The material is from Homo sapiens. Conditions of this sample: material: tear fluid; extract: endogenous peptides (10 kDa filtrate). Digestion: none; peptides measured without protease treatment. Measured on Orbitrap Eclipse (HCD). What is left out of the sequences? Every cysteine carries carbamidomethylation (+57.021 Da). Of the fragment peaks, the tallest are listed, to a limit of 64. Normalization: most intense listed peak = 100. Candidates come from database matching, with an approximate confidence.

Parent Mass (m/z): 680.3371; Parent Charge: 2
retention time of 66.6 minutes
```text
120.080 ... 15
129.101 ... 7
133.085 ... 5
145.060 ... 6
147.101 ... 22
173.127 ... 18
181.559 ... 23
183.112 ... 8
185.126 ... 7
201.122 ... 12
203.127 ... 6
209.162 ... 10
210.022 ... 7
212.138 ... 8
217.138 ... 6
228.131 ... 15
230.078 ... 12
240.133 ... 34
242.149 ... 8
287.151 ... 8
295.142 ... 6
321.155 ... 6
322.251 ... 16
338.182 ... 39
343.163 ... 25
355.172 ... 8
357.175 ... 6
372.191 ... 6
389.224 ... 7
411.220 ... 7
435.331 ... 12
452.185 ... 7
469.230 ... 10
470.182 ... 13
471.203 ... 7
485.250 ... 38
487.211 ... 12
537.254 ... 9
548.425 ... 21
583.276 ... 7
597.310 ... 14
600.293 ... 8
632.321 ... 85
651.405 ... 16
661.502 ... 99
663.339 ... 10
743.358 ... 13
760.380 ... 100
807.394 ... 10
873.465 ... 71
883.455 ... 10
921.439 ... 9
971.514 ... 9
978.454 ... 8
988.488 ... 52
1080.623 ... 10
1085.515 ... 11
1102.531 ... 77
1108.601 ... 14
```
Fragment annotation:
- y2 +RY, 338.182
- y3 +F, 485.250
- y4 +F, 632.321
- y5 +Q, 760.380
- y6 +L, 873.465
- y7 +D, 988.488
- y8 +N, 1102.531
- b2 +GS, 145.060
- b4 +LN, 372.191
- b5 +D, 487.211
- b6 +L, 600.293
- y2-NH3, 321.155
- y5-NH3, 743.358
- y8-NH3, 1085.515
- b3-H2O, 240.133
- b5-NH3, 470.182
- b6-NH3, 583.276
- SL-CO internal, 173.127
- SL-H2O internal, 183.112
- SL internal, 201.122
- ND internal, 230.078
- LQ internal, 242.149
- FF internal, 295.142
- LND internal, 343.163
- DLQ internal, 357.175
- imm(F), 120.080
Interpretation: GSLNDLQFFRY
Assignment confidence: near certain
PTMs: none
Chemical formula: C63H90N16O18
Explained intensity: 61%
Protein: Zinc-alpha-2-glycoprotein (AZGP1, P25311)
Location: 51-61
Observed mass: 1358.660 Da
Residues whose order the peaks leave open: G1-S2, R10-Y11